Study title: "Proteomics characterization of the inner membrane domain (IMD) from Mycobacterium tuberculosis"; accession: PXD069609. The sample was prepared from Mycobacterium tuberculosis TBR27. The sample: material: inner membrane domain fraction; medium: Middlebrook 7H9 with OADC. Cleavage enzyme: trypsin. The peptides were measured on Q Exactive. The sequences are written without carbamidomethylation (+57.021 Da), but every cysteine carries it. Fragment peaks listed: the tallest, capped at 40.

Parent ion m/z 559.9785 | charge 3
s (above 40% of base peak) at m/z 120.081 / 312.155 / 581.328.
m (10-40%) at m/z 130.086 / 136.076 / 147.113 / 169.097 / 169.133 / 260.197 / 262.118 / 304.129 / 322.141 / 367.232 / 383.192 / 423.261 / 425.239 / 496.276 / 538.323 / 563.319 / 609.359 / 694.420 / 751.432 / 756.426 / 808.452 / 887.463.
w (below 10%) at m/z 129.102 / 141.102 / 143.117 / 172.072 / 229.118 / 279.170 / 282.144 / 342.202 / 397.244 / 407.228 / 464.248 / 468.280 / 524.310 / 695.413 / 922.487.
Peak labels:
147.113  y1
260.197  y2
423.261  y3
524.310  y4
581.328  y5
694.420  y6
751.432  y7
808.452  y8
922.487  y9
169.097  b2
383.192  b4
496.276  b5
609.359  b6
756.426  b7
129.102  y1-H2O
130.086  y1-NH3
563.319  y5-H2O
141.102  a2
468.280  a5
172.072  int(NG)
229.118  int(DL)
262.118  int(FN)
304.129  int(GTY-H2O)
312.155  int(PVD)
322.141  int(GTY)
342.202  int(DLL)
425.239  int(PVDL)
538.323  int(PVDLL)
120.081  imm F
136.076  imm Y
695.413  y6 13C
Suggested sequence: APVDLLFNGGIGTYIK [secure, 99%]
Mods: none
Chemical formula: C79H124N18O22
Mass error: -0.1 ppm
Backbone bonds with an ion: 13 of 15
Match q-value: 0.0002
Species: Mycobacterium tuberculosis
Neutral mass: 1676.914 Da
Stretches of unproven order: A1-P2, V3-D4